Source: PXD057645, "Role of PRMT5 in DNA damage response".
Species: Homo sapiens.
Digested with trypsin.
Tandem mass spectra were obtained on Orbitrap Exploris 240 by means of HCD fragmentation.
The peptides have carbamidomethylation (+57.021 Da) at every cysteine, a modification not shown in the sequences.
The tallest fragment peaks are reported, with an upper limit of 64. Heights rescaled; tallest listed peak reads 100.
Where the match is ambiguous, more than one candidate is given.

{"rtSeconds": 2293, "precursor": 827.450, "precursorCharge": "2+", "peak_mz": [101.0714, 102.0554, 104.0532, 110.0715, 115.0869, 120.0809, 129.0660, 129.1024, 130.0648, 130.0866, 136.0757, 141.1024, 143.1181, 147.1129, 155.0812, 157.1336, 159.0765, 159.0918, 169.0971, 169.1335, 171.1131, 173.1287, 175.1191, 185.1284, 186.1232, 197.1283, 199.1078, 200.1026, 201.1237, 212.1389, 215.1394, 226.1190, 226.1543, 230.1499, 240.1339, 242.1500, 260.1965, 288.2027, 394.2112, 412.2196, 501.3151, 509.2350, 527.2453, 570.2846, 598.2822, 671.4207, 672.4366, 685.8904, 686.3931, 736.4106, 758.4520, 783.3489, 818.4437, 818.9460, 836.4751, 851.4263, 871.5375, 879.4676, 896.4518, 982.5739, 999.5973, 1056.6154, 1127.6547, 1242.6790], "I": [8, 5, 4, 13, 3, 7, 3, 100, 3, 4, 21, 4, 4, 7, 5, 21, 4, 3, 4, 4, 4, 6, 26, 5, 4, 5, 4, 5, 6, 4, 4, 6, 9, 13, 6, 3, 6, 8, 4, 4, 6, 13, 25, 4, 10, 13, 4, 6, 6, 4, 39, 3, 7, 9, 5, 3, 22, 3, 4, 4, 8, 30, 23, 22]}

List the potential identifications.
(-17.03)-QATKDAGQISGLNVLR
Confidence: confident, 99%

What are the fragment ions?
101.0714 is imm(Q); 129.0660 is int AG; 143.1181 is int GL-CO; 155.0812 is a2; 171.1131 is int GL; 173.1287 is int IS-CO; 175.1191 is y1; 201.1237 is int IS; 212.1389 is int TK-H2O; 230.1499 is int TK; 242.1500 is int QI; 288.2027 is y2; 394.2112 is b4-H2O; 412.2196 is b4; 501.3151 is y4; 509.2350 is b5-H2O; 527.2453 is b5; 570.2846 is a6; 598.2822 is b6; 671.4207 is y6; 685.8904 is y13²⁺; 686.3931 is y13²⁺ iso1; 736.4106 is y14²⁺; 758.4520 is y7; 818.4437 is p-H2O²⁺; 818.9460 is p-H2O²⁺ iso1; 871.5375 is y8; 896.4518 is b9; 982.5739 is y9-NH3; 999.5973 is y9; 1056.6154 is y10; 1127.6547 is y11; 1242.6790 is y12

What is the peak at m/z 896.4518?
The signal at m/z 896.4518 is annotated b9: the first 9 residues (QATKDAGQI), charge 1+.